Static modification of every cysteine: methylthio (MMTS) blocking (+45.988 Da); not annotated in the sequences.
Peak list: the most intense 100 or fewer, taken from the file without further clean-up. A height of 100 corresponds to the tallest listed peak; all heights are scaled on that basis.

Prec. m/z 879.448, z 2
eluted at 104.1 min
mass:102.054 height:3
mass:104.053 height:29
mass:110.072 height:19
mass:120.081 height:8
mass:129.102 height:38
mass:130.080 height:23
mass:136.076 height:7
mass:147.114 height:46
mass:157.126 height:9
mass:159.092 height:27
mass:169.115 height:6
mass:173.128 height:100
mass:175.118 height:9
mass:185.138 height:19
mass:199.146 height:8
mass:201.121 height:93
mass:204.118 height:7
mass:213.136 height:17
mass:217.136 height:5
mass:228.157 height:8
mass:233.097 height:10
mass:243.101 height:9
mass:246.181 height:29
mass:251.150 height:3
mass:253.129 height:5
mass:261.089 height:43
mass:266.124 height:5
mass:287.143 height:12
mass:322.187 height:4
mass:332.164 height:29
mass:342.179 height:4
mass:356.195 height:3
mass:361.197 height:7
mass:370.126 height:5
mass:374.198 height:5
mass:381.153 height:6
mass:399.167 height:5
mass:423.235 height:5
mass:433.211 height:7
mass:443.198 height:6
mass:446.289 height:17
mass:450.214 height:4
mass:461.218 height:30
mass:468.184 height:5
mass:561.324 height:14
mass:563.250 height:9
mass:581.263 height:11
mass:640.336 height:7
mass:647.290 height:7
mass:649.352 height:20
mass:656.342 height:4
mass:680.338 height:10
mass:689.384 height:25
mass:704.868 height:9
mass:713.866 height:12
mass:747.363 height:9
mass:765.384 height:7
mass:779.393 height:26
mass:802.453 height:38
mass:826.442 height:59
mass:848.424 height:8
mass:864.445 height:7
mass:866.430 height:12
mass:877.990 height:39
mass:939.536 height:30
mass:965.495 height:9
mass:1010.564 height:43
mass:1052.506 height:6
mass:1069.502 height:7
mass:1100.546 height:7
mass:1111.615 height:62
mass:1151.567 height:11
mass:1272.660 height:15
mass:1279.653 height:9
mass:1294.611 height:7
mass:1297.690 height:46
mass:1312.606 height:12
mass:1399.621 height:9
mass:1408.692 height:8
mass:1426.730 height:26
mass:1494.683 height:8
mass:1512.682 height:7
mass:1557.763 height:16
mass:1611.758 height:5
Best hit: SIMEWTALHQDSIVK
Probability correct: 0.99
Modified residues: none
Molecular formula: C78H124N20O24S
Theoretical neutral mass: 1756.8818 Da
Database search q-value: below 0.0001
Species: Gallus gallus
Measured neutral mass: 1756.881 Da
Order taken from the database: S1-I2
Annotated peaks: 102.054 E immonium | 104.053 M immonium | 110.072 H immonium | 129.102 y1-H2O | 147.114 y1 | 159.092 W immonium | 173.128 a2 | 201.121 b2 | 233.097 int(ME-CO) | 246.181 y2 | 251.150 int(LH) | 261.089 int(ME) | 266.124 int(HQ) | 322.187 int(ALH) | 332.164 b3 | 381.153 int(HQD) | 423.235 int(TALH) | 443.198 b4-H2O | 446.289 y4 | 468.184 int(HQDS) | 561.324 y5 | 640.336 y11-H2O^2 | 647.290 b5 | 649.352 y11^2 | 689.384 y6 | 704.868 y12-H2O^2 | 713.866 y12^2 | 779.393 y13^2 | 826.442 y7 | 939.536 y8 | 1010.564 y9 | 1069.502 b9 | 1111.615 y10 | 1294.611 b11-H2O | 1297.690 y11 | 1312.606 b11 | 1399.621 b12 | 1426.730 y12 | 1494.683 b13-H2O | 1557.763 y13 | 1611.758 b14

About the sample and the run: Organism of origin: Gallus gallus. Sample conditions: strain: specific-pathogen-free White Leghorn; material: spleen; time: 4 days post-infection. Proteins were subjected to digestion with trypsin. For these measurements the instrument was Q Exactive.